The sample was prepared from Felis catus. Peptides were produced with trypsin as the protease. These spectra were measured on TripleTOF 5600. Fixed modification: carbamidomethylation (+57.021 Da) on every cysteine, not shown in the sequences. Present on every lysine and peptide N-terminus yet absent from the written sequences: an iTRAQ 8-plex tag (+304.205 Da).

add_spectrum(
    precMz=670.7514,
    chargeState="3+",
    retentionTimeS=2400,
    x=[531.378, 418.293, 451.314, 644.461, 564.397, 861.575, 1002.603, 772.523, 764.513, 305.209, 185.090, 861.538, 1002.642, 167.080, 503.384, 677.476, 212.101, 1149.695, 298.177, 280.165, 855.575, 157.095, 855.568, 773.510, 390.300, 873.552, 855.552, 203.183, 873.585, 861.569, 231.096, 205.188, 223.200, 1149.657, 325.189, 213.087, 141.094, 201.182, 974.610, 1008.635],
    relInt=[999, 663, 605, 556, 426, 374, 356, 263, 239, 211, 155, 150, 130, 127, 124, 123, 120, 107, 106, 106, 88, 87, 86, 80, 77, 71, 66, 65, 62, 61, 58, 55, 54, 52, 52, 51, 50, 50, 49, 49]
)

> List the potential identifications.
1) LLIQTEFPSLLK (99%)

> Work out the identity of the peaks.
b_2 = 531.378, b_1 = 418.293, y_1 = 451.314, b_3 = 644.461, y_2 = 564.397, b_6 = 1002.603, b_4 = 772.523, y_4 = 764.513, cleaved tag = 305.209, internal PS = 185.090, internal PS-H2O = 167.080, a_2 = 503.384, y_3 = 677.476, b_7 = 1149.695, internal PSL = 298.177, internal PSL-H2O = 280.165, internal PS-CO = 157.095, b_5-H2O = 855.568, a_1 = 390.300, b_5 = 873.585, y_5 = 861.569, internal TE = 231.096, internal TE-H2O = 213.087, a_6 = 974.610, y_6 = 1008.635

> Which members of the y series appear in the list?
y1, y2, y3, y4, y5 and y6.